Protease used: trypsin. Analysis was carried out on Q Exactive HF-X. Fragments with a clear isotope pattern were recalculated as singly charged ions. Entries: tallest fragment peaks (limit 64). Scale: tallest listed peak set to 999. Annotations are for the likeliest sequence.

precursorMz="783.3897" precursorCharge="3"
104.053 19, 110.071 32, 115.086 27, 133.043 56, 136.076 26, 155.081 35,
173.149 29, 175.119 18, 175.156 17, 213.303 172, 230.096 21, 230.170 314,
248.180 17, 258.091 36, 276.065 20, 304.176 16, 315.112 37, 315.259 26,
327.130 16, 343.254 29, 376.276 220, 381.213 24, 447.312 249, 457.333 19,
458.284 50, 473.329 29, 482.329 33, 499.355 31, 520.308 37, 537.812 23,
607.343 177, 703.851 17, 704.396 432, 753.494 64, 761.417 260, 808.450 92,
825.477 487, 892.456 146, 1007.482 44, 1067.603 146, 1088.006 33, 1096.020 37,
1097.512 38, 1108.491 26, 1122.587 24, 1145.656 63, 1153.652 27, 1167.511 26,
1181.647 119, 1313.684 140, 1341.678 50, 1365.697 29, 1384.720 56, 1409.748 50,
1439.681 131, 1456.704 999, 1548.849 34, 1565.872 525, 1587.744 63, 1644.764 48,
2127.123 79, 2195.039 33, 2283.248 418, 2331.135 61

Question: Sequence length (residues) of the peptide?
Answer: It has 16 residues.

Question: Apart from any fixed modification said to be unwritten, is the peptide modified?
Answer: Yes. Modification(s): a TMT 6/10/11-plex tag on the N-terminus, carbamidomethylation on C9, carbamidomethylation on C14 and a TMT 6/10/11-plex tag on K16.

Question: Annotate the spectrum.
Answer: b10 at 1456.704 | b5 at 825.477 | y4 at 704.396 | tag ion at 230.170 | y5 at 761.417 | y2 at 447.312 | y1 at 376.276 | y3 at 607.343 | b7 at 1067.603 | y6 at 892.456 | a9 at 1313.684 | b10-17 at 1439.681 | b8 at 1181.647 | b5-17 at 808.450 | b11 at 1587.744 | immonium C(cam) at 133.043 | b9 at 1341.678 | b12 at 1644.764 | y7 at 1007.482 | int(GPC[Carbamidomethyl]) at 315.112 | int(PC[Carbamidomethyl]) at 258.091 | int(GP) at 155.081 | b2-17 at 482.329 | b2 at 499.355 | b1 at 343.254 | a8 at 1153.652 | a1 at 315.259 | y8 at 1167.511 | y5(2+) at 381.213 | int(PC[Carbamidomethyl]-28) at 230.096 | int(C[Carbamidomethyl]D) at 276.065 | immonium M at 104.053 | int(PND) at 327.130 | y3(2+) at 304.176

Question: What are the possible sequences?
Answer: [TMT6plex]-LRPNDIENC[Carbamidomethyl]DMGPC[Carbamidomethyl]AK[TMT6plex] (confidence 0.99)

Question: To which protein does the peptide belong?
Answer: Thrombospondin type-1 domain-containing protein 4 (THSD4, Q6ZMP0), residues 780 to 795.

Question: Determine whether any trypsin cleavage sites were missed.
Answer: No, none.

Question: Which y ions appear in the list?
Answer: y1, y2, y3, y4, y5, y6, y7 and y8.